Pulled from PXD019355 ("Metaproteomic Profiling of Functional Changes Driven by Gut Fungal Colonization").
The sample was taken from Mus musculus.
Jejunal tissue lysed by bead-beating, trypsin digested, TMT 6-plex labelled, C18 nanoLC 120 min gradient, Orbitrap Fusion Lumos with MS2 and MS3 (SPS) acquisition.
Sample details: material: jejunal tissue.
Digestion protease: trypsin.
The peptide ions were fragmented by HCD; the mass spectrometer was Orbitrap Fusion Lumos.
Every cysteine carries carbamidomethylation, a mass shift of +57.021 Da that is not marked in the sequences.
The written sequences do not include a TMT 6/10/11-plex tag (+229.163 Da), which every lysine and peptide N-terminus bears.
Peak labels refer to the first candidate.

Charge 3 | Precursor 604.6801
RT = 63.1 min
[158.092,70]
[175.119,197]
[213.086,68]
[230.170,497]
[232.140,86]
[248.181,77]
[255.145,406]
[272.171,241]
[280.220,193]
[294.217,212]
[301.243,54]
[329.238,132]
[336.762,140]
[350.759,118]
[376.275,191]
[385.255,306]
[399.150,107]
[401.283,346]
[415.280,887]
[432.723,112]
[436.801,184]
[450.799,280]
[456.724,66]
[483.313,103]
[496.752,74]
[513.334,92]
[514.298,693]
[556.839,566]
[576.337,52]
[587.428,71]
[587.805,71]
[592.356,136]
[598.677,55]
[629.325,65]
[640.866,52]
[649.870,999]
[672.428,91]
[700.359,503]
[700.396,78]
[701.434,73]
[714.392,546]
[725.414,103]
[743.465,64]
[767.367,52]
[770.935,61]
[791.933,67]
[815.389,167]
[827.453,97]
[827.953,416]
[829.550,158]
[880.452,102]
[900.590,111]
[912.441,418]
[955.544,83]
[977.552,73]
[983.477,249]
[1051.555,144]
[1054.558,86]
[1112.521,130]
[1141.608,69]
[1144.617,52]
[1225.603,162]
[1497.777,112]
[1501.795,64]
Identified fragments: 158.092 y1-NH3 | 175.119 y1 | 213.086 int PD | 230.170 tag ion | 255.145 y2-NH3 | 272.171 y2 | 294.217 b1++ | 350.759 b2++ | 385.255 y3 | 399.150 int PDAD | 415.280 b3++ | 450.799 b4++ | 456.724 y8++ | 514.298 y4 | 556.839 b6++ | 587.428 b1 | 592.356 b7++ | 598.677 p-H2O+++ | 629.325 y5 | 640.866 b8-H2O++ | 649.870 b8++ | 700.359 y6 | 714.392 b9++ | 770.935 b10++ | 815.389 y7 | 829.550 b3 | 900.590 b4 | 912.441 y8 | 983.477 y9 | 1112.521 y10 | 1225.603 y11
Likeliest peptide: KLEAPDADELPR, probability 0.99
Error: -0.5 ppm
Share of listed intensity explained: 70%
Cleavages seen: 11 of 11
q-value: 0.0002
From protein: Aconitate hydratase, mitochondrial (Aco2, Q99KI0)
Location: 523-534
Organism: Mus musculus
Measured neutral mass: 1811.018 Da
Order not fixed by the main ion series: none